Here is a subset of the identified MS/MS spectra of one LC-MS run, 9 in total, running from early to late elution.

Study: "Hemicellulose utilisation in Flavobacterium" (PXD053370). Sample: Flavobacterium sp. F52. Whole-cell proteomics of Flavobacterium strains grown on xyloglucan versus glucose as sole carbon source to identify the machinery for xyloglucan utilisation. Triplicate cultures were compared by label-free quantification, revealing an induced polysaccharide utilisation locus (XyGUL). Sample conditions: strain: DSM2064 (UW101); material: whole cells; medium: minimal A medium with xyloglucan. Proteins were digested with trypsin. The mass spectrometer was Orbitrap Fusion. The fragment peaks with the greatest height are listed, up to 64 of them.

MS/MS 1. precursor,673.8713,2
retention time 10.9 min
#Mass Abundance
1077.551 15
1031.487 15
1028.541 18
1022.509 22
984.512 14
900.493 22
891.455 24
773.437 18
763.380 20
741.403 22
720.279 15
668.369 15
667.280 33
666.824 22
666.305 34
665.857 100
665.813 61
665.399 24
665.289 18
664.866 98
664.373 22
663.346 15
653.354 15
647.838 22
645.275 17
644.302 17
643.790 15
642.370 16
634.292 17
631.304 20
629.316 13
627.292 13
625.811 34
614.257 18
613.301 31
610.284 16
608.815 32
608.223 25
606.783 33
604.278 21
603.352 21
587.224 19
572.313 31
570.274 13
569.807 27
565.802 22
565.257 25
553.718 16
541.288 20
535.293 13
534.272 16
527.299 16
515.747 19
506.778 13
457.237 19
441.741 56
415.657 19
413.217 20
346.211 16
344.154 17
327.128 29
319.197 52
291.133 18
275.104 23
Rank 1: IRGGSTISQQTAK
How sure: good, 90%
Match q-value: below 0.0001; Precursor neutral mass: 1345.728 Da
Fragment matches:
  319.197 y3
  344.154 internal SQQ
  441.741 b9-18(2+)
  457.237 internal ISQQ
  572.313 b6
  608.815 y12-17(2+)
  664.866 prec-18(2+)
  668.369 b7-17
  900.493 b9
  1028.541 b10
  1077.551 y11

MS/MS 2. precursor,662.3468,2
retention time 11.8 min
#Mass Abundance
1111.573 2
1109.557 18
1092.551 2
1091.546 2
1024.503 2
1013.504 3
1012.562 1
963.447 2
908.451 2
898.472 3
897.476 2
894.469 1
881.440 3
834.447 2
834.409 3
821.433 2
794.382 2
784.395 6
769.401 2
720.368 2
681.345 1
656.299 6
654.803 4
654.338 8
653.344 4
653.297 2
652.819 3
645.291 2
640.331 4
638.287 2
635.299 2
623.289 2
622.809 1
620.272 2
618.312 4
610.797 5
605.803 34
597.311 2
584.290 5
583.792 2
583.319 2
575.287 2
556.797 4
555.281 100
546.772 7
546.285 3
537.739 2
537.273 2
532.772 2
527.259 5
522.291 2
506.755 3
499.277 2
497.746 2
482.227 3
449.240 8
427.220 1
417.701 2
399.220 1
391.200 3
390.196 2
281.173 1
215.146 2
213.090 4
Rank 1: ITPDLKEHNEK
How sure: firm, 99%
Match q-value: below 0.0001; Precursor neutral mass: 1322.679 Da
Fragment matches:
  390.196 y3
  399.220 b7(2+)
  427.220 b4
  449.240 y7(2+)
  497.746 y8-18(2+)
  506.755 y8(2+)
  522.291 b5-18
  527.259 y4
  546.285 y9-18(2+)
  546.772 y9-17(2+)
  555.281 y9(2+)
  605.803 y10(2+)
  638.287 y5-18
  653.344 prec-18(2+)
  656.299 y5
  720.368 internal PDLKEH
  784.395 y6
  897.476 y7
  1091.546 y9-18
  1092.551 y9-18 M+1
  1109.557 y9

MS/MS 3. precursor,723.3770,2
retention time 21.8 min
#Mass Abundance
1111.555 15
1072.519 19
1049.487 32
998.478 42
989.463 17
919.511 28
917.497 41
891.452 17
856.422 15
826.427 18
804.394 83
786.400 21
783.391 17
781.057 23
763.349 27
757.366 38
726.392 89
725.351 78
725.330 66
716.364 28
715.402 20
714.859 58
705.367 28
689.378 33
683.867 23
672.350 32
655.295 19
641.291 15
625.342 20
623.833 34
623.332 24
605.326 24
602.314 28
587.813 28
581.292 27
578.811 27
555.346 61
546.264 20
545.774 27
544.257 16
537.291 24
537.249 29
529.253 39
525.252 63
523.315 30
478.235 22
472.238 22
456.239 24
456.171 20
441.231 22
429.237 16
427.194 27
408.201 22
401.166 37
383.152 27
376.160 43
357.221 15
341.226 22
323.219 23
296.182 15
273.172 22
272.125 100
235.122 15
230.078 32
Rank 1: AEAEKLDLSDNIK
How sure: firm, 99%
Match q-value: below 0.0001; Precursor neutral mass: 1444.739 Da
Fragment matches:
  272.125 b3
  383.152 b4-18
  401.166 b4
  472.238 y4-17
  529.253 b5
  578.811 y10-18(2+)
  587.813 y10(2+)
  623.332 y11(2+)
  623.833 y11(2+) M+1
  672.350 y6-17
  689.378 y6
  714.859 prec-17(2+)
  757.366 b7
  786.400 y7-18
  804.394 y7
  917.497 y8
  1072.519 b10

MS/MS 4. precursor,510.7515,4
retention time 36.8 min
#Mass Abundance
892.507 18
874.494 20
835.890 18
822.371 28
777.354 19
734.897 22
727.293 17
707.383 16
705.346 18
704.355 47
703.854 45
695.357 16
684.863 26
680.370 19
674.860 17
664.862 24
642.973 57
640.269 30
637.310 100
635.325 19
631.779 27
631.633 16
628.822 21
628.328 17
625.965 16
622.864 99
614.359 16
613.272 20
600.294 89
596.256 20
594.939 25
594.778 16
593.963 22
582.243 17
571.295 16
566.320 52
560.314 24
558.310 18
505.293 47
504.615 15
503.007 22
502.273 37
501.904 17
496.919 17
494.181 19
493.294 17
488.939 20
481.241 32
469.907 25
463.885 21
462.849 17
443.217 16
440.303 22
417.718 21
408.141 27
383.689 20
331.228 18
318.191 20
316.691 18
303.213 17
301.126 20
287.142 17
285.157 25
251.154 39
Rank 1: IEDYIHYLNLMHDVHK
How sure: good, 90%
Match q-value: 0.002; Precursor neutral mass: 2038.977 Da
Fragment matches:
  383.689 y6(2+)
  481.241 y4-17
  628.822 b10-18(2+)
  635.325 y5
  642.973 y15(3+)
  703.854 y11(2+)
  704.355 y11(2+) M+1

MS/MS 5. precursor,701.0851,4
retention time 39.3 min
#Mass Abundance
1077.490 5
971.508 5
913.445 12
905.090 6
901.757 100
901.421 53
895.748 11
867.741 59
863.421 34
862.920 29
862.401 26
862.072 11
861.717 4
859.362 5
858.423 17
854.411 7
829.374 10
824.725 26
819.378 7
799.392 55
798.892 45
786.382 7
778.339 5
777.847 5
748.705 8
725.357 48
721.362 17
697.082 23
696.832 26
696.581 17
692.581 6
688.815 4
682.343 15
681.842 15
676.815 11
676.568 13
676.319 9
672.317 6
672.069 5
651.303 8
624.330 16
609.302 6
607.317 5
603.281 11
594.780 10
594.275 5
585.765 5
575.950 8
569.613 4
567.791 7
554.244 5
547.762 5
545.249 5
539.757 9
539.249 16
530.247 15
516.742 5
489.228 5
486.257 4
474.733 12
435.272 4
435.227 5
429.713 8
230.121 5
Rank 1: VTEDNRNFTQFSDLYIHNGDFLR
How sure: firm, 99%
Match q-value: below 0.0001; Precursor neutral mass: 2800.311 Da
Fragment matches:
  429.713 y7(2+)
  435.272 y3
  486.257 y8(2+)
  530.247 b9-18(2+)
  539.249 b9(2+)
  567.791 y9(2+)
  594.275 b10-18(2+)
  603.281 b10(2+)
  607.317 y5
  609.302 y15(3+)
  624.330 y10(2+)
  676.319 y22(4+)
  676.568 y22(4+) M+1
  676.815 b11(2+)
  681.842 y11(2+)
  682.343 y11(2+) M+1
  696.581 prec-18(4+)
  696.832 prec-17(4+)
  697.082 prec-17(4+) M+1
  721.362 y6
  725.357 y12(2+)
  777.847 b13(2+)
  786.382 y19(3+)
  798.892 y13(2+)
  799.392 y13(2+) M+1
  824.725 y20(3+)
  829.374 b7
  854.411 y14-17(2+)
  858.423 y7
  862.920 y14(2+)
  863.421 y14(2+) M+1
  867.741 y21(3+)
  901.421 y22(3+)
  901.757 y22(3+) M+1
  913.445 y15(2+)
  971.508 y8
  1077.490 b9

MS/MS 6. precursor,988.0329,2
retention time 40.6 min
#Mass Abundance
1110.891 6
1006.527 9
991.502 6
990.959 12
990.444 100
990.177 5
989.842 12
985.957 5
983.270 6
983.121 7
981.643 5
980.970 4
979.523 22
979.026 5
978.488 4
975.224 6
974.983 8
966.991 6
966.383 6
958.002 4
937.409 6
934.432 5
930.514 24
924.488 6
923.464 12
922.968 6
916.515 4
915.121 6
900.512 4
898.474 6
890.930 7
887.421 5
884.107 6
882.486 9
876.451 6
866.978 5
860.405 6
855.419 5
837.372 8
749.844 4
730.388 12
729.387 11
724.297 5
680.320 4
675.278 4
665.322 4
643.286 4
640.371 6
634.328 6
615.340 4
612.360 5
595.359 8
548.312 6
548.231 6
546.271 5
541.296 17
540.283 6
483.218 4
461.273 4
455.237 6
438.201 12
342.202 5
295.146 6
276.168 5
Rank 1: KPVSEVFQAFINPEITR
How sure: good, 90%
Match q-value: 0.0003; Precursor neutral mass: 1974.051 Da
Fragment matches:
  276.168 y2
  541.296 b5
  615.340 y5
  640.371 b6
  729.387 y6
  898.474 b8-17
  979.026 prec-18(2+)
  979.523 prec-17(2+)

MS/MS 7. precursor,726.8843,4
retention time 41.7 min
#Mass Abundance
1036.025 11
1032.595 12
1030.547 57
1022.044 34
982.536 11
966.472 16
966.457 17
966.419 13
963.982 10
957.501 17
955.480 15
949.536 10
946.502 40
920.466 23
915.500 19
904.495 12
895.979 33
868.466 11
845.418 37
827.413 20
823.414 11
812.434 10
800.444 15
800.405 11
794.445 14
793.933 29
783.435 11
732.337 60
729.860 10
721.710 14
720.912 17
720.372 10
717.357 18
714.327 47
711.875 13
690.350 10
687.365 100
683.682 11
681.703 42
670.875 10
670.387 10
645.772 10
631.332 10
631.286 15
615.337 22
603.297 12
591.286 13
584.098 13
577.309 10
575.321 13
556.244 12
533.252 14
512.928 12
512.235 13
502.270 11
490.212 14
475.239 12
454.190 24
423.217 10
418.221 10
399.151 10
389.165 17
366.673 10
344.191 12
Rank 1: TTGETIEIPATGFFVAIGHKPNTDIFK
How sure: good, 85%
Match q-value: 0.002; Precursor neutral mass: 2903.508 Da
Fragment matches:
  389.165 b4
  490.212 b5
  603.297 b6
  631.332 y17(3+)
  687.365 y19(3+)
  714.327 b7-18
  732.337 b7
  793.933 y14(2+)
  827.413 b8-18
  845.418 b8
  895.979 y16(2+)
  946.502 y17(2+)
  1030.547 y19(2+)

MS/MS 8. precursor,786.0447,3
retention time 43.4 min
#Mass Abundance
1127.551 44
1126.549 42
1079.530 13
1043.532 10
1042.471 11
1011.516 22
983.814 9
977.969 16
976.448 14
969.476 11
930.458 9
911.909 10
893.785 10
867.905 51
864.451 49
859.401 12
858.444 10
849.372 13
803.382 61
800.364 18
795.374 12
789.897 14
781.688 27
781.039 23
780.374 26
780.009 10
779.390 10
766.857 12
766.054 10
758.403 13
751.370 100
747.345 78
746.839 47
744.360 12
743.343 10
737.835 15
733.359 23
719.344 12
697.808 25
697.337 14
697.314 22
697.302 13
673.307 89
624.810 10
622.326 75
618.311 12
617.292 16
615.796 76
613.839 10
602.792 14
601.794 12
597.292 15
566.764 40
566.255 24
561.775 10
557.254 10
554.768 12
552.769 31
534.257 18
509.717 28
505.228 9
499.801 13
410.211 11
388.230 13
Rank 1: SDAKEKDDELVDFLESFNVR
How sure: good, 90%
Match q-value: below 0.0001; Precursor neutral mass: 2355.112 Da
Fragment matches:
  388.230 y3
  505.228 internal DFLE
  509.717 b9(2+)
  554.768 y9-18(2+)
  557.254 b10-18(2+)
  566.255 b10(2+)
  615.796 b11(2+)
  622.326 y5
  673.307 b12(2+)
  733.359 y6-18
  737.835 b13-18(2+)
  746.839 b13(2+)
  747.345 b13(2+) M+1
  751.370 y6
  780.374 prec-17(3+)
  803.382 b14(2+)
  864.451 y7
  867.905 b15(2+)
  976.448 b17-17(2+)
  977.969 y16(2+)
  1011.516 y8
  1126.549 y9
  1127.551 y9 M+1

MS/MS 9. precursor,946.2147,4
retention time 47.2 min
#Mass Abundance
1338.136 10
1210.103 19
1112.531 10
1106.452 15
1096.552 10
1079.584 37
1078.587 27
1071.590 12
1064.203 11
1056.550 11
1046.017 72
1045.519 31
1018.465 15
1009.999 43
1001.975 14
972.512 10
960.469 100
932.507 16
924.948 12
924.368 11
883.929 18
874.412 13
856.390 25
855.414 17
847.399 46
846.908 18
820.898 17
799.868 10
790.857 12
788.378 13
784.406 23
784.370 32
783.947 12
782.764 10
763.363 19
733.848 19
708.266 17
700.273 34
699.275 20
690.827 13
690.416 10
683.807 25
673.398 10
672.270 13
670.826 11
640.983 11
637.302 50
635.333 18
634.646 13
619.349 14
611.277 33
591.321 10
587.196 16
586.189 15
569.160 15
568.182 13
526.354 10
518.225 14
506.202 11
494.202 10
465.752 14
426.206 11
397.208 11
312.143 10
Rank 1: GFGDAEMQGVNLFVNLAVPIADKTEFYAFGGSNFR
How sure: good, 90%
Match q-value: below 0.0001; Precursor neutral mass: 3780.830 Da
Fragment matches:
  397.208 internal PIAD
  637.302 y6
  708.266 b7
  784.370 y7
  855.414 y8
  960.469 y17(2+)
  1009.999 y18(2+)
  1018.465 y9
  1045.519 y19(2+)
  1046.017 y19(2+) M+1
  1106.452 b11